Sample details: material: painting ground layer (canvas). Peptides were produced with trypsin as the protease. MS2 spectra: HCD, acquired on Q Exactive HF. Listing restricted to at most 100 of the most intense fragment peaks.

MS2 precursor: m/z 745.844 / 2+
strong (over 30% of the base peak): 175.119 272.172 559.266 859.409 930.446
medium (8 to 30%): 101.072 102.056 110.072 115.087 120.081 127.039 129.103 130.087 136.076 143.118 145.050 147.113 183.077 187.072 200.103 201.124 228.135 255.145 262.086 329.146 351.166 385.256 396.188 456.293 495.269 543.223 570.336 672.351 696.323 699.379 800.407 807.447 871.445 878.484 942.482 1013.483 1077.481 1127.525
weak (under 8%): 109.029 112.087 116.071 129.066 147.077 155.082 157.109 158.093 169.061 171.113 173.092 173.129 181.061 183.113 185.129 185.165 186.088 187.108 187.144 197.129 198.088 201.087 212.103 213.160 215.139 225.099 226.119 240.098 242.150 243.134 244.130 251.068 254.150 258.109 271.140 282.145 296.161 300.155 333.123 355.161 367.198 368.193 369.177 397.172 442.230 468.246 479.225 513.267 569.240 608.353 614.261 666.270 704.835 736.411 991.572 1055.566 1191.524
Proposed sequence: EGLNM[Oxidation]AC[Carbamidomethyl]ENALPR - confident
Mods: oxidation on M5 and carbamidomethylation on C7; Bonds covered: 11 of 12; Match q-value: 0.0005; Measured neutral mass: 1489.673 Da
Annotated peaks: 272.17 y2, 930.45 y8, 859.41 y7, 175.12 y1, 543.22 b5-H2O, 385.26 y3, 699.38 y6, 570.34 y5, 187.07 b2, 396.19 b4-H2O, 1013.48 y9-CH4SO, 456.29 y4, 1077.48 y9, 255.15 y2-NH3, 102.06 a1, 1127.53 y10-CH4SO, 397.17 b4-NH3, 282.15 b3-H2O, 1191.52 y10, 169.06 b2-H2O, 158.09 y1-NH3, 614.26 b6-H2O, 300.16 b3, 333.12 int. NM[Oxidation]A, 112.09 immonium R-NH3, 157.11 y1-H2O